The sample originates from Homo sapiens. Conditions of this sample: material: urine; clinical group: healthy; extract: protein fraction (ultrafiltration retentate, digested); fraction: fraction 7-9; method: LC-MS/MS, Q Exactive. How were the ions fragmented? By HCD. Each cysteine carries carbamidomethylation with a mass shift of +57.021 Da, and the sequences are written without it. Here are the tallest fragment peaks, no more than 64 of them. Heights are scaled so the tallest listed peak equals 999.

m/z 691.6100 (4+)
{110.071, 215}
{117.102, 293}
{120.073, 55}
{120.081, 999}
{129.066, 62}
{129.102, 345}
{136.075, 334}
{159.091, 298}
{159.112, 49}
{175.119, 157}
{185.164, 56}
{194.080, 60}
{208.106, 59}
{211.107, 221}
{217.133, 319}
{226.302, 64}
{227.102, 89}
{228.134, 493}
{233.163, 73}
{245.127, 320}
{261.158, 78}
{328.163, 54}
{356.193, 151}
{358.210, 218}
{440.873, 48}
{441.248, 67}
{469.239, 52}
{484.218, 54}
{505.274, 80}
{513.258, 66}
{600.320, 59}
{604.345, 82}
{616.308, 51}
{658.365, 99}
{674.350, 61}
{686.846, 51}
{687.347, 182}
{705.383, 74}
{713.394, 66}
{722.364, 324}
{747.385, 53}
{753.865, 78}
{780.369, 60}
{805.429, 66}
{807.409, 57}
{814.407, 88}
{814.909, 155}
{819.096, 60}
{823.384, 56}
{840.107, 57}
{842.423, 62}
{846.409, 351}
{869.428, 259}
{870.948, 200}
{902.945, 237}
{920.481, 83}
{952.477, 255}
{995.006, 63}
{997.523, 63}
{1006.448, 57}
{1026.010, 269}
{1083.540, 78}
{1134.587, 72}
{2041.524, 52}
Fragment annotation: 175.119 (y1), 722.364 (y6), 869.428 (y7), 997.523 (y8), 1134.587 (y9), 846.409 (y13++), 902.945 (y14++), 952.477 (y15++), 1026.010 (y16++), 228.134 (b2), 356.193 (b3), 600.320 (b5), 713.394 (b6), 658.365 (y6-CH4SO), 805.429 (y7-CH4SO), 814.407 (y13-CH4SO++), 870.948 (y14-CH4SO++), 920.481 (y15-CH4SO++), 211.107 (b2-NH3), 687.347 (p-NH3++++), 217.133 (int(PF-CO)), 233.163 (int(FL-CO)), 245.127 (int(PF)), 261.158 (int(FL)), 358.210 (int(PFL)), 604.345 (int(PFLFV)), 110.071 (immonium H), 120.081 (immonium F), 159.091 (immonium W), 814.909 (y13-CH4SO++ isotope)
Candidates, best first:
#1 VQQPFLFVLWDQQHKFPVFM[Oxidation]GR 99%
Mass error: -1.7 ppm
Share of listed intensity explained: 69%
Bonds covered: 12 of 21
From protein: Plasma protease C1 inhibitor (SERPING1, P05155)
Species: Homo sapiens
Order not fixed by the main ion series: V1-Q2, P4-F5, W10-Q13, P17-G21